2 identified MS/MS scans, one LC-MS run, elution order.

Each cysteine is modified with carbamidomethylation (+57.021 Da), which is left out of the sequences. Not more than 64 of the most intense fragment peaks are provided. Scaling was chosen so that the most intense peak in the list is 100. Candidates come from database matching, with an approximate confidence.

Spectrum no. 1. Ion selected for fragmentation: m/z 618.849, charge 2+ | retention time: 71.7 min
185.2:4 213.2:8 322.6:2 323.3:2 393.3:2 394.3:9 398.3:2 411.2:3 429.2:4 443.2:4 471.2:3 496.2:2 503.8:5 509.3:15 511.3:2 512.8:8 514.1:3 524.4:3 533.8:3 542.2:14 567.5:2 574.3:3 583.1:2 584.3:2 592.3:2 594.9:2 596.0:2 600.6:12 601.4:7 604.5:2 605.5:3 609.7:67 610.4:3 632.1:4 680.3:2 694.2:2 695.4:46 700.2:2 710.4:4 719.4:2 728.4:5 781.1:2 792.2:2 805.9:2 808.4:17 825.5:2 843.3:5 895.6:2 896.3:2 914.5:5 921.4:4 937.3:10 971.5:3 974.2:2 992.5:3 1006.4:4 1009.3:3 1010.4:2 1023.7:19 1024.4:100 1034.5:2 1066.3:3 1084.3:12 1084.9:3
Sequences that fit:
  LVSELWDAGIK[Label:13C(6)], firm, 99%
Theoretical neutral mass: 1235.6857 Da
Source protein: Histidine--tRNA ligase, cytoplasmic (Hars1, Q61035)
Location: 427-437
Neutral mass: 1235.683 Da
Annotated peaks: {"394.3": "y(4)", "509.3": "y(5)", "695.4": "y(6)", "808.4": "y(7)", "937.3": "y(8)", "1024.4": "y(9)", "512.8": "y(9)++", "213.2": "b(2)", "429.2": "b(4)", "542.2": "b(5)", "728.4": "b(6)", "843.3": "b(7)", "914.5": "b(8)", "971.5": "b(9)", "1084.3": "b(10)", "1006.4": "y(9)-H2O", "411.2": "b(4)-H2O", "710.4": "b(6)-H2O", "825.5": "b(7)-H2O", "185.2": "a(2)", "609.7": "precursor-H2O++"}

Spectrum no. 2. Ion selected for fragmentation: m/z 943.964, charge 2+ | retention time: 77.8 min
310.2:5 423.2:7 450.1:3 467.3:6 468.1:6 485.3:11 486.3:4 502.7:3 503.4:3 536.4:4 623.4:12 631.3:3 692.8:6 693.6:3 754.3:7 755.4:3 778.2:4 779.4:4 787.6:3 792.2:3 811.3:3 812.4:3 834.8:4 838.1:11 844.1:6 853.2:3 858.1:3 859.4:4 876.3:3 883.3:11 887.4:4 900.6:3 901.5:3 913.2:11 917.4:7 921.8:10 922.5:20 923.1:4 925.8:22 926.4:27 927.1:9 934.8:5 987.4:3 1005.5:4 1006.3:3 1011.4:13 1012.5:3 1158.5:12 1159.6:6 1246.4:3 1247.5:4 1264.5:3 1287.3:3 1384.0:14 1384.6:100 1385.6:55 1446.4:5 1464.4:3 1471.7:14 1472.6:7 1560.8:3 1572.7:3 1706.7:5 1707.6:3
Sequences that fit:
  LSNTSPEFQEMSLLER[Label:13C(6)], firm, 99%
Theoretical neutral mass: 1885.9187 Da
Source protein: Phosphatidylinositol-3-phosphatase SAC1 (Sacm1l, Q9EP69)
Location: 146-161
Neutral mass: 1885.913 Da
Annotated peaks: {"310.2": "y(2)", "423.2": "y(3)", "536.4": "y(4)", "623.4": "y(5)", "754.3": "y(6)", "883.3": "y(7)", "1011.4": "y(8)", "1158.5": "y(9)", "1384.6": "y(11)", "692.8": "y(11)++", "1471.7": "y(12)", "1572.7": "y(13)", "844.1": "y(14)++", "887.4": "y(15)++", "503.4": "b(5)", "876.3": "b(8)", "1264.5": "b(11)", "1706.7": "b(15)", "485.3": "b(5)-H2O", "859.4": "b(8)-NH3", "987.4": "b(9)-NH3", "1246.4": "b(11)-H2O", "1247.5": "b(11)-NH3", "1446.4": "b(13)-H2O", "1560.8": "b(14)-NH3", "755.4": "y(6) 13C", "1012.5": "y(8) 13C", "1159.6": "y(9) 13C", "1385.6": "y(11) 13C", "1472.6": "y(12) 13C", "1707.6": "b(15) 13C"}

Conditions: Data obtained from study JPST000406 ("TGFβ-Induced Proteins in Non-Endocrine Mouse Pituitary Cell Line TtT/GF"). The material is from Mus musculus. Experimental condition: strain: TtT/GF; material: cultured cells; silac mix: vehicle (light) and TGFβ (heavy); fraction: fraction 3. The digest was prepared with trypsin. Run on LTQ Orbitrap. The fragment scans are low resolution (about ±0.5 m/z).